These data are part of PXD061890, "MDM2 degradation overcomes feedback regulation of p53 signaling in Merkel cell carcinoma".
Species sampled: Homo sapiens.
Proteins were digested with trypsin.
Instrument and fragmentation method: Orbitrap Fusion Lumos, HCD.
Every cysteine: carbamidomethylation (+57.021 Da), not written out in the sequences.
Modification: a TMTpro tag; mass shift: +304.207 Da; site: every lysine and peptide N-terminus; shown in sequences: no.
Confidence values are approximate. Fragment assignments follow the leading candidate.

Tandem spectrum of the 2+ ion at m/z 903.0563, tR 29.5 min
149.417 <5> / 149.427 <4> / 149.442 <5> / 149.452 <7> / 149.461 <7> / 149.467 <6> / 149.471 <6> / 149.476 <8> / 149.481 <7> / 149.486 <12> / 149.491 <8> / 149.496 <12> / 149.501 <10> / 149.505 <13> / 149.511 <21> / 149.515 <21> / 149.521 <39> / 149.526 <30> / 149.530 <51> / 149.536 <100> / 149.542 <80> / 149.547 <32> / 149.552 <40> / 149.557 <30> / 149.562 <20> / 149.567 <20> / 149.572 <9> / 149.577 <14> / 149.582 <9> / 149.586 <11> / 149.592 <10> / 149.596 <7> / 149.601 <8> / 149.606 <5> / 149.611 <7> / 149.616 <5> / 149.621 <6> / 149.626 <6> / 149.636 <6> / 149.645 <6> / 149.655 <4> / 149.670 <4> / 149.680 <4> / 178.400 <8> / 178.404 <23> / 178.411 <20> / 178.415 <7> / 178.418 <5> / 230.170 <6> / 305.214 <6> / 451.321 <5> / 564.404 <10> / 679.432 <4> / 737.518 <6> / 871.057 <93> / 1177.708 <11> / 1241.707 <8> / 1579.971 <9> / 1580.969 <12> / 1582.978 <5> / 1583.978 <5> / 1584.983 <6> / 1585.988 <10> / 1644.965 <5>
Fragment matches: y(1) +K 451.321; y(2) +L 564.404; y(3) +D 679.432; b(1) +K 737.518; b(5) 1241.707; b(5)-CH4SO 1177.708; p-CH4SO^2+ 871.057; cleaved tag 305.214
Leading candidate: KLEM[+15.9949]DLK (30%); alternatively KM[+15.9949]EIDLK (15%); alternatively KEIM[+15.9949]DLK (10%); alternatively other (45%)